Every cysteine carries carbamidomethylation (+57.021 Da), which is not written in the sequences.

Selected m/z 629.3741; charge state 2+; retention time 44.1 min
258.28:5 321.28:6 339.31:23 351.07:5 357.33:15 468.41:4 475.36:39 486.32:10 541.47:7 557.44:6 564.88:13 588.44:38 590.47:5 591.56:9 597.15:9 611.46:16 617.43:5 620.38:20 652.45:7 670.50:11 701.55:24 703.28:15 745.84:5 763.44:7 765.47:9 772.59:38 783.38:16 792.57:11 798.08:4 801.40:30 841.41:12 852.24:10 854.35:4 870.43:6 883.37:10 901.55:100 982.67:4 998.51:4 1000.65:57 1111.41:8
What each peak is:
m/z 475.36: y4
m/z 588.44: y5
m/z 701.55: y6
m/z 772.59: y7
m/z 901.55: y8
m/z 1000.65: y9
m/z 564.88: y10++
m/z 258.28: b2
m/z 357.33: b3
m/z 486.32: b4
m/z 557.44: b5
m/z 670.50: b6
m/z 783.38: b7
m/z 870.43: b8
m/z 998.51: b9
m/z 982.67: y9-H2O
m/z 339.31: b3-H2O
m/z 468.41: b4-H2O
m/z 652.45: b6-H2O
m/z 765.47: b7-H2O
m/z 620.38: p-H2O++
Match: [Acetyl]-SKVEAILSQLK
Probability: 0.95
Lower-ranked matches: SK[Acetyl]VEAILSQLK 0.05
These differ only in where the modification sits.
Mods: acetylation on the N-terminus | Elemental formula: C56H100N14O18 | Theoretical neutral mass: 1256.7340 Da | Precursor mass error: -0.3 ppm | Bonds covered: 9 of 10 | Taxon: Anaerotignum neopropionicum | Neutral mass: 1256.734 Da | Order not fixed by the main ion series: L10-K11

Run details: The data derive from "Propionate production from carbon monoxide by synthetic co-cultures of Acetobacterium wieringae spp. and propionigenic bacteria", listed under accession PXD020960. The study's record names Acetobacterium wieringae and Anaerotignum neopropionicum DSM 3847. Cell pellets lysed in SDS buffer with sonication; 60 µg protein run shortly on SDS-PAGE, lane cut into four slices, reduced, alkylated, in-gel trypsin digested, C18 cleanup; nanoLC C18 reversed phase, LTQ-Orbitrap XL positive mode, data-dependent CID MS/MS, label-free quantitation. Sample conditions: strain: Acetobacterium wieringae strain JM + Anaerotignum neopropionicum DSM 3847; material: cell pellet; treatment: carbon monoxide with 20 mM acetate; medium: basal medium with 1 mM formate, 0.1 g/L yeast extract, 20 mM acetate, CO/N2/CO2 (50:30:20) headspace; time: day 15; extract: SDS lysate, in-gel trypsin digest; fraction: gel slice 1. Digested with trypsin. The spectra were recorded with CID fragmentation. MS2 resolution: low (0.5 m/z tolerance).